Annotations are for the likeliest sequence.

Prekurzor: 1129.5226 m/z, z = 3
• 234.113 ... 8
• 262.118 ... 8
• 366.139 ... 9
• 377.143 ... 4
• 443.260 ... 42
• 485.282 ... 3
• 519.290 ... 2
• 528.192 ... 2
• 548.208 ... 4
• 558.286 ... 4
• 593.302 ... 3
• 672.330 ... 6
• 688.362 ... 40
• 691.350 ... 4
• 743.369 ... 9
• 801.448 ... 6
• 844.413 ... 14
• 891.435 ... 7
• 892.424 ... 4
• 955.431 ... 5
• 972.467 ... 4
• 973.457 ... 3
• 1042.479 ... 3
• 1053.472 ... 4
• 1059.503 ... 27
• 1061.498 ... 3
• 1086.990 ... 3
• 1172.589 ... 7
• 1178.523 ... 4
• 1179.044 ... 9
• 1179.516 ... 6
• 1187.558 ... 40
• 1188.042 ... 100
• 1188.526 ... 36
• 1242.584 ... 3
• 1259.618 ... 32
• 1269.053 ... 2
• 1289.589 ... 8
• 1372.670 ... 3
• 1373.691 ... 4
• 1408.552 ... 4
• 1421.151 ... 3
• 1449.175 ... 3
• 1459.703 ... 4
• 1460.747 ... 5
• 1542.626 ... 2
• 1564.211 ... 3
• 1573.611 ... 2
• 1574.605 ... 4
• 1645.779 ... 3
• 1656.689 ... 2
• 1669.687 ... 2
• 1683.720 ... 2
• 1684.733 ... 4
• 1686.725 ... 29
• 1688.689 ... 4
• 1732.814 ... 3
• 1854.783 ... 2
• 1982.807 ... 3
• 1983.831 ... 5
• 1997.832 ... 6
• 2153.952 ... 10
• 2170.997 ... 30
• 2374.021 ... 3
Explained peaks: 443.260 y4; 558.286 y5; 672.330 y6; 743.369 y7; 844.413 y8; 972.467 y9; 1059.503 y10; 1172.589 y11; 1259.618 y12; 262.118 b2; 377.143 b3; 548.208 b5; 1542.626 b15; 1042.479 y10-NH3; 1242.584 y12-NH3; 1997.832 b20-NH3
Matches:
- NFDNGPSGSTEGHQNLSGQSISLSQTANDPQAK	0.90
Formula: C138H216N44O56; Monoisotopic mass: 3385.5407 Da; Bond coverage: 13 of 32; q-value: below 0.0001; Taxon: Sordaria macrospora; Precursor neutral mass: 3385.546 Da; Residues the ladder does not order: N1-F2, N4-G5, P6-N15, L16-I21, P30-K33

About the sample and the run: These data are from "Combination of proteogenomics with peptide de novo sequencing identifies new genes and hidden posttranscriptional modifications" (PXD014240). Species sampled: Sordaria macrospora. The peptides come from proteins digested with trypsin.